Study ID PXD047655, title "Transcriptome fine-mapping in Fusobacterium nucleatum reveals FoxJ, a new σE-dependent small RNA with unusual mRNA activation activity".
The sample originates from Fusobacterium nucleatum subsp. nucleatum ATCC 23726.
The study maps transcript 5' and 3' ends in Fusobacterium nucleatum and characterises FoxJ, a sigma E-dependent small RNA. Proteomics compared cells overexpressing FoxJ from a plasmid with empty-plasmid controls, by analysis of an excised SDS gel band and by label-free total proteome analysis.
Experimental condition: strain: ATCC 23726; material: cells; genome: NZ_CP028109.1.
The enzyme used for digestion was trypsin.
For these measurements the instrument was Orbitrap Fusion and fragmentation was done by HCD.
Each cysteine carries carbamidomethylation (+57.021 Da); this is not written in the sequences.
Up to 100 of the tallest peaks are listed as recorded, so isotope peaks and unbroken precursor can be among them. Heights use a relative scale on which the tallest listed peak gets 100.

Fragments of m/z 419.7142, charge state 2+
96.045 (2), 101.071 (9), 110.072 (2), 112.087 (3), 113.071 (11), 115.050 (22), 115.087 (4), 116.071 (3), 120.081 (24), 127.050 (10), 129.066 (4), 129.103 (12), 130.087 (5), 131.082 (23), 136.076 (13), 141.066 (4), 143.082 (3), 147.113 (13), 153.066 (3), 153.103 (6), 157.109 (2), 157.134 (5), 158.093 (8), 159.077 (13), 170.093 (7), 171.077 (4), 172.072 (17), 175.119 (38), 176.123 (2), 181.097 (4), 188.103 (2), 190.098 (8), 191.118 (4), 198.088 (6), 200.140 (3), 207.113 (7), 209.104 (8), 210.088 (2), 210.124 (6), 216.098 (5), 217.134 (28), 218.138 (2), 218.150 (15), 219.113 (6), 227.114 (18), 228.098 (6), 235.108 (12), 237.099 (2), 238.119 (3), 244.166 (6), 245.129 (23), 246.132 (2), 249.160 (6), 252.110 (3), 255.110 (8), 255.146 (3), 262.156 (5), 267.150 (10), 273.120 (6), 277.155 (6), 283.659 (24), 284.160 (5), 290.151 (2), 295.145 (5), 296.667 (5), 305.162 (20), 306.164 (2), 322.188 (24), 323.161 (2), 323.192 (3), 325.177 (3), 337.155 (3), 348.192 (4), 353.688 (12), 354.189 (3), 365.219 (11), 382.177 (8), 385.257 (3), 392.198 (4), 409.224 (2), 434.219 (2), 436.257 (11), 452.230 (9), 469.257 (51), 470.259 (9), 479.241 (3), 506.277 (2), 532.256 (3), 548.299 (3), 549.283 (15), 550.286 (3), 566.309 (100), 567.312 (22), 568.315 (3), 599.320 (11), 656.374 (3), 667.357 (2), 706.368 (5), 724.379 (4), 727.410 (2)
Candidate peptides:
#1 GGGTPFFR, probability 99%
Chemical formula: C39H55N11O10; Calculated monoisotopic mass: 837.4133 Da; Precursor mass error: +0.6 ppm; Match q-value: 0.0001; Source protein: Glutaconyl-CoA decarboxylase subunit alpha (gcdA, D5RC23); Stretches of unproven order: none
Ion assignments: 112.087 Imm-R-NH3, 115.050 b2, 120.081 Imm-F, 131.082 GT-CO internal, 141.066 GT-H2O internal, 157.109 y1-H2O, 158.093 y1-NH3, 159.077 GT internal, 172.072 b3, 175.119 y1, 176.123 y1 13C, 198.088 GGT-H2O internal, 216.098 GGT internal, 217.134 PF-CO internal, 218.138 PF-CO internal 13C, 245.129 PF internal, 246.132 PF internal 13C, 255.110 b4-H2O, 267.150 FF-CO internal, 273.120 b4, 283.659 y4++, 284.160 y4++ 13C, 295.145 FF internal, 305.162 y2-NH3, 306.164 y2-NH3 13C, 322.188 y2, 323.192 y2 13C, 325.177 y5-H2O++, 353.688 y6-H2O++, 354.189 y6-H2O++ 13C, 392.198 PFF internal, 452.230 y3-NH3, 469.257 y3, 470.259 y3 13C, 548.299 y4-H2O, 549.283 y4-NH3, 550.286 y4-NH3 13C, 566.309 y4, 567.312 y4 13C, 568.315 y4 13C2, 667.357 y5, 706.368 y6-H2O, 724.379 y6